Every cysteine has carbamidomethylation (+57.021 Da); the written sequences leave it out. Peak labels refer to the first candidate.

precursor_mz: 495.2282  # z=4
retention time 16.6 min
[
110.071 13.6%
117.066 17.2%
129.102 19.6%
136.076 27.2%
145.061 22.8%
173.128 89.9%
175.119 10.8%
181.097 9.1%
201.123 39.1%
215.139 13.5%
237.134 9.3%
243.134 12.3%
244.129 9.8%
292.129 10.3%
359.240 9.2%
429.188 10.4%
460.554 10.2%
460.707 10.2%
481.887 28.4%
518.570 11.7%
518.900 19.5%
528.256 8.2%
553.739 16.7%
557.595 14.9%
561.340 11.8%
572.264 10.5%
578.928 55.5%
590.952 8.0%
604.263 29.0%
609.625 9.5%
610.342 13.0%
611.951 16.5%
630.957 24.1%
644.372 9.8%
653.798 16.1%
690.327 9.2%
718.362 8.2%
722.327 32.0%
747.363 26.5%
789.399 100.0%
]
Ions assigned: 110.07 -> imm. H, 117.07 -> a2, 136.08 -> imm. Y, 145.06 -> b2, 173.13 -> int VT-CO, 175.12 -> y1, 201.12 -> int VT, 237.13 -> int HV, 244.13 -> b3, 292.13 -> int YQ, 359.24 -> y3, 429.19 -> int YQH, 460.71 -> y8^2, 481.89 -> y13^3, 528.26 -> int VYQH, 553.74 -> y10^2, 572.26 -> y11-CH4SO^2, 578.93 -> y15^3, 604.26 -> y11^2, 610.34 -> y6, 611.95 -> y16^3, 630.96 -> y17^3, 653.80 -> y12^2, 690.33 -> y13-CH4SO^2, 722.33 -> y13^2
Proposed sequence: SGVYQHVTGEM(diox)M(ox)GGHAIR
Posterior probability: 0.90
Could also be: nothing close
Modified residues: dioxidation on M11 and oxidation on M12
Formula: C81H128N26O28S2
Calculated monoisotopic mass: 1976.8833 Da
Precursor error: +0.2 ppm
Intensity explained: 65%
Bond coverage: 11 of 17
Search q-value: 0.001
Taxon: Homo sapiens
Measured neutral mass: 1976.884 Da
Order taken from the database: Y4-Q5, G9-E10, M11-M12, G13-H15, A16-I17

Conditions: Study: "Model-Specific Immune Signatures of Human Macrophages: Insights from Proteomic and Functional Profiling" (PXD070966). organism=Homo sapiens. Conditions of this sample: material: PBMC-derived macrophages; treatment: IFN-gamma; dose: 10 ng/mL; time: 48 h; medium: RPMI-1640 with 5% human serum and M-CSF. The peptides result from digestion with trypsin. Note that the data were acquired on Orbitrap Exploris 480 with HCD fragmentation.